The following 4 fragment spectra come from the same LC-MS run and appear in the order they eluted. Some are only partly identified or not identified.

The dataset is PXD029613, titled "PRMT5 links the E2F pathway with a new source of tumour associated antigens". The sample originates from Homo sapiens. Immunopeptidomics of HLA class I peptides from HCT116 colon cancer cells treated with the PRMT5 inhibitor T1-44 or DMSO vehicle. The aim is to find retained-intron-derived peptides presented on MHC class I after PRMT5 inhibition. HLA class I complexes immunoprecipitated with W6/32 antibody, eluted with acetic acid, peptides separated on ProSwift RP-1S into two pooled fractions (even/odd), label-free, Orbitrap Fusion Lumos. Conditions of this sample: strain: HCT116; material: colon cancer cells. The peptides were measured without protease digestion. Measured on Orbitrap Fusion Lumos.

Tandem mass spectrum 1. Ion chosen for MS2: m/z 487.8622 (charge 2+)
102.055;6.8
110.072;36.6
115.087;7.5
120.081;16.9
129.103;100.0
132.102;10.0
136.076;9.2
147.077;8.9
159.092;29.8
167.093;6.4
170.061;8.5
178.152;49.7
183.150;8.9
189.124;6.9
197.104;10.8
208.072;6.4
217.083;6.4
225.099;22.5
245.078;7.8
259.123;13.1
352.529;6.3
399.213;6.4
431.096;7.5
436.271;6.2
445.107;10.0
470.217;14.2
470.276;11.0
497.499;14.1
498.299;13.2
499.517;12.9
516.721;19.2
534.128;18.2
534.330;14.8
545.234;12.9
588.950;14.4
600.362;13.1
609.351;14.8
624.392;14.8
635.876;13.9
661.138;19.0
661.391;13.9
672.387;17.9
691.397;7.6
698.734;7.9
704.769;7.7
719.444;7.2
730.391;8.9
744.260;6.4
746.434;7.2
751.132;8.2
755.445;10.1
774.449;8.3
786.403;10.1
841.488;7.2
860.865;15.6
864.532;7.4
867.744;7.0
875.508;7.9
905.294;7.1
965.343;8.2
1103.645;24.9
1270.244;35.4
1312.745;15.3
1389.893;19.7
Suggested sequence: none found

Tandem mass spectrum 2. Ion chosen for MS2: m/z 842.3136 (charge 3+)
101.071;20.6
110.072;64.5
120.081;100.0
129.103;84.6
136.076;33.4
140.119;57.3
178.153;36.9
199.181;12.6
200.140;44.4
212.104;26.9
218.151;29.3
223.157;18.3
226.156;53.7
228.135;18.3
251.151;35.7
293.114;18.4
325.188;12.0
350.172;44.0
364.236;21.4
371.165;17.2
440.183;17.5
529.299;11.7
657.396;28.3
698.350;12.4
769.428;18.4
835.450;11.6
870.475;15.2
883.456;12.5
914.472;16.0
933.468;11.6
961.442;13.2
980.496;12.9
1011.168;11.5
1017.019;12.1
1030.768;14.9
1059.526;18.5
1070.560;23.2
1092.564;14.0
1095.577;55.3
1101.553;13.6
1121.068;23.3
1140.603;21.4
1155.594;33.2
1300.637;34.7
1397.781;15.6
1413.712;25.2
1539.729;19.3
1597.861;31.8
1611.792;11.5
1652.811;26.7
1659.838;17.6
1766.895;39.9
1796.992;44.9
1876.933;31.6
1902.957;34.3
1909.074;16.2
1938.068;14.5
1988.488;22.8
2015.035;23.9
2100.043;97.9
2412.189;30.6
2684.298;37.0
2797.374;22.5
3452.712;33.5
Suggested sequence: not identified

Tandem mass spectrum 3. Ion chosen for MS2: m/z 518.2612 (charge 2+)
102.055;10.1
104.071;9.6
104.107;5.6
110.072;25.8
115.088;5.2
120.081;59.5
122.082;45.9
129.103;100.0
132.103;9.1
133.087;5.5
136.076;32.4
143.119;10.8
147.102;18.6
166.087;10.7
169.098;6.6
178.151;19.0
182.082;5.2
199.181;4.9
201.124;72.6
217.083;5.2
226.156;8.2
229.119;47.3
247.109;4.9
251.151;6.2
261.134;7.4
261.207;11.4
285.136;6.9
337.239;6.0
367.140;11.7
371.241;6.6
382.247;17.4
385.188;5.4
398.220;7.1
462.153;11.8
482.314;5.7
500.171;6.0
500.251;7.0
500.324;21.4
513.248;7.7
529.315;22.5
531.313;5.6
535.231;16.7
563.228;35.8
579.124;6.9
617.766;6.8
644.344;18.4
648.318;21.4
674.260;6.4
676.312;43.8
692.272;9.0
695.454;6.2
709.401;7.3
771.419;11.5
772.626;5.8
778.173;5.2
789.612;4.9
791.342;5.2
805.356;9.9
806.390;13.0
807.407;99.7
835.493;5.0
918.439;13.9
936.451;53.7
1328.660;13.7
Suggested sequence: VEYDFHLL
Confidence: firm
PTMs: none
Fragment assignments: 132.103 y1+ +L | 382.247 y3+ +HL | 529.315 y4+ +F | 644.344 y5+ +D | 807.407 y6+ +Y | 936.451 y7+ +E | 229.119 b2+ +VE | 791.342 b6+ | 918.439 y7-H2O+ | 201.124 a2+ | 251.151 internal-HL | 285.136 internal-FH | 398.220 internal-FHL | 513.248 internal-DFHL | 563.228 internal-YDFH | 102.055 immonium E | 110.072 immonium H | 120.081 immonium F | 136.076 immonium Y

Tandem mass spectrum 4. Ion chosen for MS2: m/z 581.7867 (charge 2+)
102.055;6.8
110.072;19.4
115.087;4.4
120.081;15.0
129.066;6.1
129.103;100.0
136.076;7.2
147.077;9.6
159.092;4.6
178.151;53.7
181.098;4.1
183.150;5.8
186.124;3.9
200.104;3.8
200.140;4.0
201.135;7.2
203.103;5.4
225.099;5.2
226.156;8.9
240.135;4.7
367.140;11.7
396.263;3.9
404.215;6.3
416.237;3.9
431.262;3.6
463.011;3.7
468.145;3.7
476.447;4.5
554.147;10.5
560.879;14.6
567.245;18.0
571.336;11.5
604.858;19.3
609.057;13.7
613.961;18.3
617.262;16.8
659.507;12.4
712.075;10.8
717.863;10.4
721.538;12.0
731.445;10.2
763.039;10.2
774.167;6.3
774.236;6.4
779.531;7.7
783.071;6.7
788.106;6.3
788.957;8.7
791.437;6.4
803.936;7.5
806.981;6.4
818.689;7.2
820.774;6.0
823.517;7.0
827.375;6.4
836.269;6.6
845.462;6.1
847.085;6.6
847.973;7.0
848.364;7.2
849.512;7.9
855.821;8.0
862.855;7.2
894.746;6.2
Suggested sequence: unknown